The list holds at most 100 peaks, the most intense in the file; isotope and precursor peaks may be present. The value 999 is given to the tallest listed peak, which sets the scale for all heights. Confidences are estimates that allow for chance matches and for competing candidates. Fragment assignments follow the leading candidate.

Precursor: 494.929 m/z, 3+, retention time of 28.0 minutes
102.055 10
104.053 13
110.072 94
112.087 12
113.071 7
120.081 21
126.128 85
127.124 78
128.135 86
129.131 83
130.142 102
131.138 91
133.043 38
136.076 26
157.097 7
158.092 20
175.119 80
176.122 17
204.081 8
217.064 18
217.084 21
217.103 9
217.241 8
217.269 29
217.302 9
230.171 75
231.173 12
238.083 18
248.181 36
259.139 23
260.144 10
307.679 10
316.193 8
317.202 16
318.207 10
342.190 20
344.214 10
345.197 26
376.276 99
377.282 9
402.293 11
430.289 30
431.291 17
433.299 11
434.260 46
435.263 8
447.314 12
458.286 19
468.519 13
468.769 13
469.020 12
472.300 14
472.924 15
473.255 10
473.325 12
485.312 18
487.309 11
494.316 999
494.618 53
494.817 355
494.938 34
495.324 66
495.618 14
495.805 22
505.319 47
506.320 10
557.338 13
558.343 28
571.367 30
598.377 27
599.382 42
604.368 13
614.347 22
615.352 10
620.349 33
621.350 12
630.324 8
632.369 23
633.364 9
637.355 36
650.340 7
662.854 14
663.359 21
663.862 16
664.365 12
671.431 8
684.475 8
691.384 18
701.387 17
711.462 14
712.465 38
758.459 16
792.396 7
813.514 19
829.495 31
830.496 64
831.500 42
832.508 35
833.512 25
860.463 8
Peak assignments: 130.142 [reporter] | 376.276 [y1] | 131.138 [reporter] | 128.135 [reporter] | 126.128 [reporter] | 129.131 [reporter] | 127.124 [reporter] | 230.171 [whole tag] | 505.319 [y2] | 434.260 [b2] | 133.043 [immonium C(cam)] | 620.349 [y3] | 632.369 [b4] | 614.347 [b4-H2O] | 120.081 [immonium F] | 691.384 [y4] | 604.368 [a4] | 231.173 [whole tag M+1] | 621.350 [y3 M+1] | 487.309 [y2-H2O] | 506.320 [y2 M+1] | 615.352 [b4-H2O M+1] | 102.055 [immonium E] | 377.282 [y1 M+1] | 435.263 [b2 M+1] | 792.396 [b5]
Candidate peptides:
* [+229.1629]-FGPTC[+57.0215]ADEK[+229.1629], probability 0.99
Modified residues: a TMT 6/10/11-plex tag on the N-terminus, carbamidomethylation on C5 and a TMT 6/10/11-plex tag on K9 | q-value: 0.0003 | Protein match: Agrin (Agrn, P25304) | Taxon: Rattus norvegicus | Stretches of unproven order: F1-G2, P3-T4

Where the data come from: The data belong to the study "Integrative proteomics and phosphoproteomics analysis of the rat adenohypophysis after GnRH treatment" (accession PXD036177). This one is from Rattus norvegicus. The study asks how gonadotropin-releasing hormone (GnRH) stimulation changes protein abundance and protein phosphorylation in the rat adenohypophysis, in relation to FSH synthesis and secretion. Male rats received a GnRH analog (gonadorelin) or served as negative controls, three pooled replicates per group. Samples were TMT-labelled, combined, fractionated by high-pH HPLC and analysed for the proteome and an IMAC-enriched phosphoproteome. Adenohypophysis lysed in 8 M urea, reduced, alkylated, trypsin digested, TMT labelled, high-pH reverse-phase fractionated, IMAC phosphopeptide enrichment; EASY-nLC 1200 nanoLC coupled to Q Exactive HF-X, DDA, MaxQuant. Conditions of this sample: material: adenohypophysis; multiplexed conditions: negative control and GnRH (gonadorelin) treated. Enzymatic digestion was performed using trypsin. Tandem mass spectra were obtained by HCD.